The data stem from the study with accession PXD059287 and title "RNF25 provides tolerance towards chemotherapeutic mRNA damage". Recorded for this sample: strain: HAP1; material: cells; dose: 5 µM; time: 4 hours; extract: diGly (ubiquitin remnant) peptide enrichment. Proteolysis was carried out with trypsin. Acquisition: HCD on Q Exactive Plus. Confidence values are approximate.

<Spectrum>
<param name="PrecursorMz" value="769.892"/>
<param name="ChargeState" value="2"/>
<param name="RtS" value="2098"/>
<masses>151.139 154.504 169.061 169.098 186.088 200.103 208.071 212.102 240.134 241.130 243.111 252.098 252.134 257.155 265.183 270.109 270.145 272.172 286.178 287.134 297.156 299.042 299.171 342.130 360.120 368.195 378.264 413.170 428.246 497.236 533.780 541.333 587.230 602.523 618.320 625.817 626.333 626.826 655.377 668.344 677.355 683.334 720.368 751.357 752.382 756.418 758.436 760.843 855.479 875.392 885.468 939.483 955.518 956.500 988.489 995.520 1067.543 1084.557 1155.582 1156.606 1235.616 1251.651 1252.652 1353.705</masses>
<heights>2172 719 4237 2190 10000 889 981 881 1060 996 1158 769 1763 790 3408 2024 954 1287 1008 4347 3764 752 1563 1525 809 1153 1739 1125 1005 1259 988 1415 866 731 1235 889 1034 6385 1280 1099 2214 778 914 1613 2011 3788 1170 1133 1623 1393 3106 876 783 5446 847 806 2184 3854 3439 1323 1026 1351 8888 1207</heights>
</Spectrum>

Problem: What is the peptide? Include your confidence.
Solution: {"GQTPAQAETNYLNK[+4.0251]": 0.99}

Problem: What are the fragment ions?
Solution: {"y1": 151.139, "b2-NH3": 169.061, "int PA": 169.098, "b2": 186.088, "int AQ": 200.103, "int TPA-H2O": 252.134, "y2": 265.183, "b3-NH3": 270.109, "int TPA": 270.145, "b3": 287.134, "int PAQ": 297.156, "int PAQA": 368.195, "y3": 378.264, "int PAQAE": 497.236, "y9-H2O++": 533.780, "y4": 541.333, "y11-NH3++": 618.320, "y11++": 626.826, "y5": 655.377, "y12-H2O++": 668.344, "y12++": 677.355, "y6": 756.418, "y7": 885.468, "y8-NH3": 939.483, "y8": 956.500, "y9-NH3": 1067.543, "y9": 1084.557, "y10": 1155.582, "y11-NH3": 1235.616, "y11": 1252.652, "y12": 1353.705}

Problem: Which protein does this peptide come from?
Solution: Band 4.1-like protein 5 (EPB41L5, Q9HCM4), residues 210 to 223.

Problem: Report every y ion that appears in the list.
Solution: y1, y2, y3, y4, y5, y6, y7, y8, y9, y10, y11 and y12.